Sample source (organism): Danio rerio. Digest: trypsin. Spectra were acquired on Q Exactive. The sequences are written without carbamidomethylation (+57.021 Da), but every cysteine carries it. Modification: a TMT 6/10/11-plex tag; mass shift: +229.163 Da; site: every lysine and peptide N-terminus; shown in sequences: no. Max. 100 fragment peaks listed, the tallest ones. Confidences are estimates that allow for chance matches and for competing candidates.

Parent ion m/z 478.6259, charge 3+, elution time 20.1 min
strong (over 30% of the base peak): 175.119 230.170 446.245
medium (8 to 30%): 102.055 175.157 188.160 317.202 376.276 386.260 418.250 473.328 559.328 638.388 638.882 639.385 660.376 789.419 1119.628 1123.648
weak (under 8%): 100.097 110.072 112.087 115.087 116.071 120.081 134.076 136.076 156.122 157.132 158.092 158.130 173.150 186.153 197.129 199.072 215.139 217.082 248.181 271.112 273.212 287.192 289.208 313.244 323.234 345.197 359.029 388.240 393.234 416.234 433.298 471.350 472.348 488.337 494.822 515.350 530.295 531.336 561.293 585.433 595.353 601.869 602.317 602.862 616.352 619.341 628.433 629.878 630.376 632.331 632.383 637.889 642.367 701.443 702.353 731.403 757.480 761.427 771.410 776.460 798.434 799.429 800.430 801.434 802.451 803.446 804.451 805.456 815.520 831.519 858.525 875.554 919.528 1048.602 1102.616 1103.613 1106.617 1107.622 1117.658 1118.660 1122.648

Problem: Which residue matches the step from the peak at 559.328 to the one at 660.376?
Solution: The observed gap, 101.048, agrees with the residue mass of threonine (T), 101.048.

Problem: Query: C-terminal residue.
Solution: Arginine, written R.

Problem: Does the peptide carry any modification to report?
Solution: Nope.

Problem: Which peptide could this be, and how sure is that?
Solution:
1. SEITELKR - firm

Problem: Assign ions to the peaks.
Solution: whole tag 230.170 | b2 446.245 | y1 175.119 | b3 559.328 | b5 789.419 | a2 418.250 | Imm-E 102.055 | b1 317.202 | b4 660.376 | y2-NH3 515.350 | y1-NH3 158.092 | y3-NH3 628.433 | b4-H2O 642.367 | y3++ 323.234 | y6++ 494.822 | Imm-R-NH3 112.087 | b5-H2O 771.410 | a5 761.427 | y5-NH3 858.525 | y5 875.554 | a3 531.336 | a1 289.208 | y4-NH3 757.480 | a4 632.383 | int TELK 701.443